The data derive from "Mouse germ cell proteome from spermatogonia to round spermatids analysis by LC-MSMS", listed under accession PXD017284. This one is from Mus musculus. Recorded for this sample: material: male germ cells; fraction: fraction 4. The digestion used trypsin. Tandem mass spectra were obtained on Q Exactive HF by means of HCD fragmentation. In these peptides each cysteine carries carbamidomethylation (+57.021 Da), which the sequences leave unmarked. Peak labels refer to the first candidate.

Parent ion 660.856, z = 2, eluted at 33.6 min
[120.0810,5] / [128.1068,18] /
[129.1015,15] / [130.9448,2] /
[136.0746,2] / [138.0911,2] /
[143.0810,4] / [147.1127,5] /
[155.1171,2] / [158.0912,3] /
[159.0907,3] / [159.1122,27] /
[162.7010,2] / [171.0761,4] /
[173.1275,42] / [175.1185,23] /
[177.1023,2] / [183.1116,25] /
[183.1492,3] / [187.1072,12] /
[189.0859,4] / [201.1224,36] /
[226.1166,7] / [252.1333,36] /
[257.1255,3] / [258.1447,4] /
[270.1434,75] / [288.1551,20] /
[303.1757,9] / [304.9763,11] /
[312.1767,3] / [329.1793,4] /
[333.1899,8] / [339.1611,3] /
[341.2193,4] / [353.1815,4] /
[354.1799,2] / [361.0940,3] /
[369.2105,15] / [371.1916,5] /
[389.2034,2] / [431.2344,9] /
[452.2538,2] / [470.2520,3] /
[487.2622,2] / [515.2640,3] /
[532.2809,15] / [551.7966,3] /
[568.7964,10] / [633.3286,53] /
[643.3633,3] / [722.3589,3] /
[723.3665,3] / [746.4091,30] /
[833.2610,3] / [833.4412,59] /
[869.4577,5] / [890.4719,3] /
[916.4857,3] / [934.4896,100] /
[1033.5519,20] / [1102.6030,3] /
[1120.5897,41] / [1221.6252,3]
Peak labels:
y1: 175.1185
y2: 303.1757
y3: 431.2344
y4: 532.2809
y5: 633.3286
y6: 746.4091
y7: 833.4412
y8: 934.4896
y9: 1033.5519
y10: 1120.5897
y11: 1221.6252
b2: 201.1224
b3: 288.1551
b9: 890.4719
y1-NH3: 158.0912
y8-H2O: 916.4857
y10-H2O(2+): 551.7966
b2-H2O: 183.1116
b3-H2O: 270.1434
b4-H2O: 369.2105
b5-H2O: 470.2520
a2: 173.1275
internal SV-CO: 159.1122
internal TS-H2O: 171.0761
internal SV: 187.1072
internal TS: 189.0859
internal TSVT: 389.2034
Proposed sequence: VTSVTSLTTQQR, 0.99
PTMs: none; Protein: Myb-binding protein 1A (Mybbp1a, Q7TPV4); Organism: Mus musculus; Cleavage: one end was not made by the enzyme; Stretches of unproven order: none